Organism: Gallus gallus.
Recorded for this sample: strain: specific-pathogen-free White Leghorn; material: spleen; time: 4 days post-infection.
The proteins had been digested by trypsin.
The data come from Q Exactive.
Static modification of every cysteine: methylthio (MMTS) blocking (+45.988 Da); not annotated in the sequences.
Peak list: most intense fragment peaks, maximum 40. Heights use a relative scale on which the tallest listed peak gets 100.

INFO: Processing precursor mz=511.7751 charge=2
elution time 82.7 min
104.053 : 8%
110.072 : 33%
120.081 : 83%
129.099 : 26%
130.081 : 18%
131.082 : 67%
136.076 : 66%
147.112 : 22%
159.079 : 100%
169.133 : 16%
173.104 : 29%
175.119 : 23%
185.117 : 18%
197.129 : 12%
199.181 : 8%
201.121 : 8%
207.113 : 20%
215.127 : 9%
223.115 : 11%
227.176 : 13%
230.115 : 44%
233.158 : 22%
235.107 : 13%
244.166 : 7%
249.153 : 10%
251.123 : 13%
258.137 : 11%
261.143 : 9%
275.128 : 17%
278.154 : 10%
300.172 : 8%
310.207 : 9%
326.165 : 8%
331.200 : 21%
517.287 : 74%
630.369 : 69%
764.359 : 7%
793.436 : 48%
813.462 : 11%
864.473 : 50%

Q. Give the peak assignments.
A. a2 (131.08); immonium Y (136.08); b2 (159.08); y1 (175.12); internal-AY-CO (207.11); b3 (230.12); internal-AY (235.11); internal-LW (300.17); y4 (517.29); y5 (630.37); y6 (793.44); y7 (864.47)

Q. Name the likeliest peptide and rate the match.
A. SAAYLWVGR, 0.99

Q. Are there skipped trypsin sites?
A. No.

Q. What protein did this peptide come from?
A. Gelsolin (GSN, O93510), residues 596 to 604.

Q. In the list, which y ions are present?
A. y1, y4, y5, y6 and y7.